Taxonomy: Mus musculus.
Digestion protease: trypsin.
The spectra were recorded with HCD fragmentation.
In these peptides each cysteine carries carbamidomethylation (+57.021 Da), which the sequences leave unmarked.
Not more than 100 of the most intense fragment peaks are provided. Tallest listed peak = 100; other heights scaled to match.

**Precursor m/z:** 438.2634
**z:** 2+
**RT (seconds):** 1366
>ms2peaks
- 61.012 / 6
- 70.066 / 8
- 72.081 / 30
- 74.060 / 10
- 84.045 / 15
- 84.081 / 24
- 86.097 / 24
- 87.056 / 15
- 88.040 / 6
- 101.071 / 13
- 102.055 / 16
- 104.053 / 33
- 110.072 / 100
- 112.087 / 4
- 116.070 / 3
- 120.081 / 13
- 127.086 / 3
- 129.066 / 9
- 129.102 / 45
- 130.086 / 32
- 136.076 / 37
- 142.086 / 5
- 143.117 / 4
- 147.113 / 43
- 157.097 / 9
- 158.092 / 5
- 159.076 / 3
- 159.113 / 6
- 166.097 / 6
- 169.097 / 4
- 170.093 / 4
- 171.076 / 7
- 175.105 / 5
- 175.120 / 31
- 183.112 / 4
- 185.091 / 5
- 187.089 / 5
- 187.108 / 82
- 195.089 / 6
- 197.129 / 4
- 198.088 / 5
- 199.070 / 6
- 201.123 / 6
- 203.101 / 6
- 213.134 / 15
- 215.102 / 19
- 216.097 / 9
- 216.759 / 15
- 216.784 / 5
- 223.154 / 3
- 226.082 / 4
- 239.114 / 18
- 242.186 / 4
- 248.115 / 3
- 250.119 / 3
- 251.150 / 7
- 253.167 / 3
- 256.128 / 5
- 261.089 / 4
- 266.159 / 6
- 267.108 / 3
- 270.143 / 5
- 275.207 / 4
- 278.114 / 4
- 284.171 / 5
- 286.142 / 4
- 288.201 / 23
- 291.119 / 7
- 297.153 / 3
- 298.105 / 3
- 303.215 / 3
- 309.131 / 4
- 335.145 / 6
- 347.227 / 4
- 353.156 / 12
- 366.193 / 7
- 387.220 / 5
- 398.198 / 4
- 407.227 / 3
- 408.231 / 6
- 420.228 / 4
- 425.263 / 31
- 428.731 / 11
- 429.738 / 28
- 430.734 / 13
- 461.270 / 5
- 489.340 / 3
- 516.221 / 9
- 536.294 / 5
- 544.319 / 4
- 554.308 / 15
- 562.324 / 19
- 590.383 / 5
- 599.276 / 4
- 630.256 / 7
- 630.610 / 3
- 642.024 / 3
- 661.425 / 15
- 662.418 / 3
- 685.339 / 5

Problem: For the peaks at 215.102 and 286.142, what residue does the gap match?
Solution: A residue mass of 71.037, that of alanine (A), matches the observed gap of 71.040.

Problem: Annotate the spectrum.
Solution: 72.081 immonium V, 74.060 immonium T, 84.081 immonium K-NH3, 86.097 immonium L/I, 88.040 a1, 129.102 y1-H2O, 130.086 y1-NH3, 147.113 y1, 187.108 a2, 215.102 b2, 275.207 y2, 286.142 b3, 489.340 y4, 590.383 y5, 661.425 y6

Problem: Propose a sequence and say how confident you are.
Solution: DVATTLKK, 95%
Probable co-eluting peptide: HTNYNMEHIR, 3+, precursor 438.87. Ions: 175.120 y1, 239.114 b2, 288.201 y2, 353.156 b3, 425.263 y3, 516.221 b4, 554.308 y4